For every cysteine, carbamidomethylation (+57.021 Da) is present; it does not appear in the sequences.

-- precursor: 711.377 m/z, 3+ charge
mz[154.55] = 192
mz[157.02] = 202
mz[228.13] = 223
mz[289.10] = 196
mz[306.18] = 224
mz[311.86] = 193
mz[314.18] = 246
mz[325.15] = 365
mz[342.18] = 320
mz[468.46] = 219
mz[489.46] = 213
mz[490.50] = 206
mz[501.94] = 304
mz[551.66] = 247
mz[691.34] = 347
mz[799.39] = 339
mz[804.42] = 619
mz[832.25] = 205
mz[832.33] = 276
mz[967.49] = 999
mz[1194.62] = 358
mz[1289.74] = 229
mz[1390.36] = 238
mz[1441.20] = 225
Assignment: LNNIIDEM[Oxidation]KQILTPM[Oxidation]AQK (about even, 60%)
What each peak is:
691.34 y6
804.42 y7
228.13 b2
342.18 b3
325.15 b3-NH3
314.18 a3

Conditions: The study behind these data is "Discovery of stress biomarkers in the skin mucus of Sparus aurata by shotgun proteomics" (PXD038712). The sample was prepared from Sparus aurata. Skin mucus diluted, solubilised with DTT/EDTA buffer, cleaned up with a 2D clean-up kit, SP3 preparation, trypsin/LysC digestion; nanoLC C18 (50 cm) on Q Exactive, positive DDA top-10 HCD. Protease: trypsin. Acquired on Q Exactive.